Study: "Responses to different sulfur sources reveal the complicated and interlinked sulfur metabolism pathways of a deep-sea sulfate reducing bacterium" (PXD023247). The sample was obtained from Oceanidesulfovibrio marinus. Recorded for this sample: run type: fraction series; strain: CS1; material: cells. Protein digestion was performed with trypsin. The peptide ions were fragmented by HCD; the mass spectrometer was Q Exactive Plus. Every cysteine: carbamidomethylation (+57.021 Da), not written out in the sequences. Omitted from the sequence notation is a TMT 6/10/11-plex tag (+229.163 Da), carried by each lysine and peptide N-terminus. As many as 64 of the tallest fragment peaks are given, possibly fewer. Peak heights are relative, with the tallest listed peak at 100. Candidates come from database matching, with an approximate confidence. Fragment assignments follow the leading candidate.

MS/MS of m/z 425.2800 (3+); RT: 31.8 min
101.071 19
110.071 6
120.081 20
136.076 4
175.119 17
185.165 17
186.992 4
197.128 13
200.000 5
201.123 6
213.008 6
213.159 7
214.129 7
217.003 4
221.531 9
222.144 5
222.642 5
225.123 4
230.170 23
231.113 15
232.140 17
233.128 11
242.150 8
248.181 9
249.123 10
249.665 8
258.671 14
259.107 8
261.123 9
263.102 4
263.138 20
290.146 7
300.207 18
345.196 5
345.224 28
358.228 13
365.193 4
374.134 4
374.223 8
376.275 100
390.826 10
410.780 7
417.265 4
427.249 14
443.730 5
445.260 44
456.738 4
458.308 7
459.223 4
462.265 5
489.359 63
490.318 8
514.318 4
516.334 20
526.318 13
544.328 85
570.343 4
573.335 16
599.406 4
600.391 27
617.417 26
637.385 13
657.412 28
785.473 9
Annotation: 101.071: imm Q, 185.165: internal VI-CO, 213.159: internal VI, 230.170: intact tag, 242.150: internal IQ, 358.228: b1, 376.275: y1, 417.265: a2, 427.249: b2-H2O, 445.260: b2, 489.359: y2, 516.334: a3, 526.318: b3-H2O, 544.328: b3, 599.406: y3-H2O, 600.391: y3-NH3, 617.417: y3, 657.412: b4, 785.473: b5
Best match: QSVIQIK - very high
PTMs: only the fixed ones
Elemental formula: C52[13C]8H106N12[15N]2O15
Calculated monoisotopic mass: 1272.8171 Da
Precursor mass error: +0.8 ppm
Bond coverage: 6 of 6
Protein: Translation initiation factor IF-3 (infC, A0A6P1ZKN5)
Residues: 84-90
Organism: Oceanidesulfovibrio marinus
Observed mass: 1272.818 Da
Residues the ladder does not order: none